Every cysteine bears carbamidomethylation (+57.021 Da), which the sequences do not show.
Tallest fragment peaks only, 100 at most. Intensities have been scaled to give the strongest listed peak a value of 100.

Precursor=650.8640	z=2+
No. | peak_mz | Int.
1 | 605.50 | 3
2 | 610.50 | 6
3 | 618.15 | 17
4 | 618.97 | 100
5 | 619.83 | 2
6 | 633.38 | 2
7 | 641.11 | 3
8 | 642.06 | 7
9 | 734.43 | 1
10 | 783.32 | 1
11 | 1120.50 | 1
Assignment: R[Label:13C(6)]AM[Oxidation]GEQAVALAR[Label:13C(6)] - 60%
Neutral mass: 1299.713 Da
Peak assignments:
parent-H2O++	642.06

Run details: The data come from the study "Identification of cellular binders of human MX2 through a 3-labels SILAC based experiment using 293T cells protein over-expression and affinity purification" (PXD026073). Source organism: Homo sapiens. Sample details: strain: 293T; material: cell lysate; extract: streptavidin affinity purification. Proteins were subjected to digestion with trypsin. Acquired on LTQ Orbitrap Velos. MS2 resolution: low (0.5 m/z tolerance).